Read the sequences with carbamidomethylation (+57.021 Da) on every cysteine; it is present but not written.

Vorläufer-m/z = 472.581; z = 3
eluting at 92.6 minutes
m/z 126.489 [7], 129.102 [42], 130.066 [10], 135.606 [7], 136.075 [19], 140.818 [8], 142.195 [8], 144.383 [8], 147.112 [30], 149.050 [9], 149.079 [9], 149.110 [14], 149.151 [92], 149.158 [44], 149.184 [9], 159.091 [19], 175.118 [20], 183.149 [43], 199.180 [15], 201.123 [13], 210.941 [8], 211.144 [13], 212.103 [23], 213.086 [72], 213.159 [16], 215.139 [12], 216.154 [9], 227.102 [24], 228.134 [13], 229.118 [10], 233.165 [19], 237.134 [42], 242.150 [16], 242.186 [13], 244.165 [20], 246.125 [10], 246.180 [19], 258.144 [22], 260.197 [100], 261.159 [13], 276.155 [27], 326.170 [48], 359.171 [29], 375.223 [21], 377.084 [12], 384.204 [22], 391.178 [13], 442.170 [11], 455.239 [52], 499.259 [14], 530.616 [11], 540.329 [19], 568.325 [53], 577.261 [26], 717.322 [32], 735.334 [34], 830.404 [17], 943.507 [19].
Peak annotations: y1 +K (147.11), y2 +E (276.16), y3 +D (391.18), y4 +W (577.26), y6 +GT (735.33), b2 +VH (237.13), b3 +F (384.20), b4 +A (455.24), b5 +L (568.33), y1-H2O (129.10), y2-H2O (258.14), y2-NH3++ (130.07), y6-H2O (717.32), y7-H2O (830.40), a5 (540.33), W immonium (159.09)
Putative IDs:
* VHFALLGTWDEK | almost certain, 99%
Modified residues: none; Elemental formula: C67H98N16O18; Matched intensity: 34%; Source protein: Oxysterol-binding protein 1 (OSBP, P22059); Location: 638-649; Organism: Homo sapiens; Measured neutral mass: 1414.721 Da; Residues the ladder does not order: V1-H2, G7-T8

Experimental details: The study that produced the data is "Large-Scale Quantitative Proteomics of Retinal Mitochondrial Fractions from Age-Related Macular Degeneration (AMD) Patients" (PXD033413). Taxon: Homo sapiens. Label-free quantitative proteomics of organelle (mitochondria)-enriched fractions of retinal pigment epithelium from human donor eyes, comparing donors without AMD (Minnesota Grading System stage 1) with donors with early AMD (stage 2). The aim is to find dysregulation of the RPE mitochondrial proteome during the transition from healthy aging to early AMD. The sample: material: retinal pigment epithelium, organelle-enriched fraction; clinical group: early AMD (Minnesota Grading System stage 2). Digestion protease: trypsin. Acquisition instrument: Orbitrap Fusion Lumos.